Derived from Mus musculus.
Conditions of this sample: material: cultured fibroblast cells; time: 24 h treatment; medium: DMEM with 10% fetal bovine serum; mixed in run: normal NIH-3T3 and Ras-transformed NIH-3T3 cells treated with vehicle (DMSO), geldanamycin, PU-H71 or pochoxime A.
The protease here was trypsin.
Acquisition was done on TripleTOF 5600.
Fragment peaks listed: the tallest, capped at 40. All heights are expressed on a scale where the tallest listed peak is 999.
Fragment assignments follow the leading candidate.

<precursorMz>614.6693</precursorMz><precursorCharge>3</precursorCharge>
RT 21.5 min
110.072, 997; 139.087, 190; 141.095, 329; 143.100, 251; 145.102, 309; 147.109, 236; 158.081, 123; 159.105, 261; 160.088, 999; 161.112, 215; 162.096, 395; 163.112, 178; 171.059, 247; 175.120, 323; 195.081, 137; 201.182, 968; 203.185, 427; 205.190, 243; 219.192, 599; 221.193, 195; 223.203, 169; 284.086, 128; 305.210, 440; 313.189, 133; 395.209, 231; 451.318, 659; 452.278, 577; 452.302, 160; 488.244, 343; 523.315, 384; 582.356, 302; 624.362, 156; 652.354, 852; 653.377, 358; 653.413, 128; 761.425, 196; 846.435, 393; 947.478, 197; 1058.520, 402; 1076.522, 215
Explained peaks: 110.072 is imm H | 305.210 is whole tag | 395.209 is b4++ | 451.318 is y1+ | 452.278 is b1+ | 488.244 is b6++ | 523.315 is b2+ | 582.356 is y2+ | 624.362 is a3+ | 652.354 is b3+ | 846.435 is b5+ | 1058.520 is b7-H2O+ | 1076.522 is b7+
First choice: [iTRAQ8plex]-FAEHGETLAMK[iTRAQ8plex] - 0.99
Elemental formula: C68[13C]14H132N20[15N]2O23S | Monoisotopic mass: 1840.9967 Da | Intensity explained: 42% | Order taken from the database: L8-A9